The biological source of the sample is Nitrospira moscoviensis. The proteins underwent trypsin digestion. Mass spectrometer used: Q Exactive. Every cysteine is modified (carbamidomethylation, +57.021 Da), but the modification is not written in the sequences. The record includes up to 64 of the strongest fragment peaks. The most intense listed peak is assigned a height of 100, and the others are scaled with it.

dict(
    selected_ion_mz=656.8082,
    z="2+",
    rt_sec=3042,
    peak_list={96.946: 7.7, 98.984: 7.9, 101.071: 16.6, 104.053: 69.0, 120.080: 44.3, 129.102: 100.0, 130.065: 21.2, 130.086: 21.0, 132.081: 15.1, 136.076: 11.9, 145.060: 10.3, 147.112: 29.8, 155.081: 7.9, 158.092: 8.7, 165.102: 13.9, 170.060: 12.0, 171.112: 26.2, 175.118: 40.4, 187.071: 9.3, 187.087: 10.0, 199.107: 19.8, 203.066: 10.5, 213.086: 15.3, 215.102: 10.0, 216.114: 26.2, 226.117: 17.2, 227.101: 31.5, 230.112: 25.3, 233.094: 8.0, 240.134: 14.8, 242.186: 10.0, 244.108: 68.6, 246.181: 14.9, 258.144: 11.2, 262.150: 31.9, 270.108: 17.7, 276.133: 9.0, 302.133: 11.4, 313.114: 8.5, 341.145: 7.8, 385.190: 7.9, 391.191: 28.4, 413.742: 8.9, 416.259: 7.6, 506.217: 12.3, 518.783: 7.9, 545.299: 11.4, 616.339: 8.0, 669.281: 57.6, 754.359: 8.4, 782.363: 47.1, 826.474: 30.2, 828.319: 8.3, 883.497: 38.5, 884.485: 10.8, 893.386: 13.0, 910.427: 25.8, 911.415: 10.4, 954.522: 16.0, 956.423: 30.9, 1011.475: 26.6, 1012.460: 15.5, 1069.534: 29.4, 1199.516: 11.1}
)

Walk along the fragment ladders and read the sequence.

The precursor's neutral mass is 1311.602 Da, given m/z 656.8082 and charge 2+.

y series (read from the C-terminus; start 19.018, water plus a proton):
y1 175.118: +156.100 = R
y2 262.150: +87.032 = S
y3 391.191: +129.041 = E
y4 506.217: +115.026 = D
y5 669.281: +163.064 = Y
y6 782.363: +113.082 = L/I
y7 910.427: +128.064 = Q
y8 1011.475: +101.048 = T
Intact peptide (MH+) less the final y ion: 301.13 = a stretch that the mass alone does not identify

Sequence with mass gaps: [301.13]TQLYDESR. Leu and Ile weigh the same, so both are written L.

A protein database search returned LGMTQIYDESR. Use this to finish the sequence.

301.13: LGM, 301.146 by calculation
Calculated mass 1311.613 Da; observed 1311.602 Da.

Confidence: almost certain
Peak annotations: 104.053 (immonium M), 669.281 (y5), 782.363 (y6), 175.118 (y1), 262.150 (y2), 391.191 (y3), 1011.475 (y8), 171.112 (b2), 910.427 (y7), 101.071 (immonium Q), 893.386 (y7-NH3), 506.217 (y4), 136.076 (immonium Y), 158.092 (y1-NH3), 385.190 (b4-H2O)